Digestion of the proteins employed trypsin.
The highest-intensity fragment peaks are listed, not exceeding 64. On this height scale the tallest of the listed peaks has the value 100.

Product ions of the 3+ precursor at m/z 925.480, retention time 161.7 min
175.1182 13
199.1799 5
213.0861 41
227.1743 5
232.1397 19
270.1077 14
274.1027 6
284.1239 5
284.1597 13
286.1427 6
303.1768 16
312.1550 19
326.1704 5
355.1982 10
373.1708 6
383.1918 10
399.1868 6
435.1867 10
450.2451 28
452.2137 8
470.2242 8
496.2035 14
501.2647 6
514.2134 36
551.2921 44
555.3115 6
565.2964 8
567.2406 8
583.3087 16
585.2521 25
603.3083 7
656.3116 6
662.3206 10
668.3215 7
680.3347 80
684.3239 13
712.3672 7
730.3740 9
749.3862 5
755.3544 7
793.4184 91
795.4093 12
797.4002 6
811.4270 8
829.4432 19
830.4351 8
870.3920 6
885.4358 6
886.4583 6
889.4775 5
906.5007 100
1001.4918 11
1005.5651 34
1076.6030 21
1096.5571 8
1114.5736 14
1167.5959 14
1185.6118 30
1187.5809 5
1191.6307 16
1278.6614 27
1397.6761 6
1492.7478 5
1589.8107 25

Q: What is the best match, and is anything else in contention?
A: GPDLSIFVGDLAPDVSDAVLLETFAGR 99%

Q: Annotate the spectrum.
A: 175.1182 y1, 199.1799 int(LL-CO), 213.0861 int(PD), 227.1743 int(LL), 232.1397 y2, 270.1077 b3, 274.1027 int(SDA), 284.1239 int(APD), 303.1768 y3, 312.1550 int(PDV), 326.1704 int(PDL), 355.1982 a4, 373.1708 int(VSDA), 383.1918 b4, 399.1868 int(PDVS), 450.2451 y4, 452.2137 b5-H2O, 470.2242 b5, 514.2134 int(PDVSD), 551.2921 y5, 555.3115 a6, 565.2964 b6-H2O, 583.3087 b6, 585.2521 int(PDVSDA), 662.3206 y6-H2O, 680.3347 y6, 712.3672 b7-H2O, 730.3740 b7, 793.4184 y7, 795.4093 y15(2+), 811.4270 b8-H2O, 829.4432 b8, 886.4583 b9, 889.4775 y8-NH3, 906.5007 y8, 1001.4918 b10, 1005.5651 y9, 1076.6030 y10, 1096.5571 y21(2+), 1114.5736 b11, 1167.5959 b12-H2O, 1185.6118 b12, 1191.6307 y11, 1278.6614 y12, 1492.7478 y14, 1589.8107 y15

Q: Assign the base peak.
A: The identity of the m/z 906.5007 peak is y8: the last 8 residues (LLETFAGR), charge 1+.

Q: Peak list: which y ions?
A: y1, y2, y3, y4, y5, y6, y7, y8, y9, y10, y11, y12, y14, y15 and y21.